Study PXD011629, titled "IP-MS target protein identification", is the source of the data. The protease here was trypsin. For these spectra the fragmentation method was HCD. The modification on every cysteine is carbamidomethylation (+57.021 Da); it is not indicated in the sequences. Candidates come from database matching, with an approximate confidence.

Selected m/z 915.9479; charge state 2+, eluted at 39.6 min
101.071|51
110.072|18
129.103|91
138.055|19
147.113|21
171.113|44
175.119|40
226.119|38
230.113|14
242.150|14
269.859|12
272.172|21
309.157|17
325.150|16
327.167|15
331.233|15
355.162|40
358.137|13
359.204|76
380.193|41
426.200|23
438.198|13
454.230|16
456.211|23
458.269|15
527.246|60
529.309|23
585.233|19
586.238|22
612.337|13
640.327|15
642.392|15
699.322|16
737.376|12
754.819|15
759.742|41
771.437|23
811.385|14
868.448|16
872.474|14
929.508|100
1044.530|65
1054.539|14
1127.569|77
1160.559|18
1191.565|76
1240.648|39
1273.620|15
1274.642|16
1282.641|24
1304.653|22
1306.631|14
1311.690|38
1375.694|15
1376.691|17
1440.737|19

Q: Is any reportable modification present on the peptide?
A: Yes, this peptide has oxidation on M7.

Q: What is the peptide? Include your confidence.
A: TPQEAIM(ox)DGTEIAVSPR (prob. 0.99)

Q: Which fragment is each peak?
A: 175.119 (y1), 272.172 (y2), 359.204 (y3), 458.269 (y4), 529.309 (y5), 642.392 (y6), 771.437 (y7), 872.474 (y8), 929.508 (y9), 1044.530 (y10), 1191.565 (y11), 1304.653 (y12), 1375.694 (y13), 327.167 (b3), 456.211 (b4), 527.246 (b5), 640.327 (b6), 1127.569 (y11-CH4SO), 1240.648 (y12-CH4SO), 1311.690 (y13-CH4SO), 1440.737 (y14-CH4SO), 309.157 (b3-H2O), 438.198 (b4-H2O), 171.113 (a2), 612.337 (a6), 226.119 (int. PQ), 355.162 (int. PQE), 426.200 (int. PQEA), 101.071 (Imm-Q), 1376.691 (y13 13C)

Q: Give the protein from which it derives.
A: E3 ubiquitin-protein ligase RING1 (RING1, Q06587, Homo sapiens), residues 24 to 40.

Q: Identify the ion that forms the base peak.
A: The signal at m/z 929.508 corresponds to y9, namely the last 9 residues (GTEIAVSPR), charge 1+.

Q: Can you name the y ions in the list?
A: y1, y2, y3, y4, y5, y6, y7, y8, y9, y10, y11, y12 and y13.

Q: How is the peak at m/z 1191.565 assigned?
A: The ion observed at m/z 1191.565 is y11. It represents the last 11 residues (MDGTEIAVSPR), charge 1+.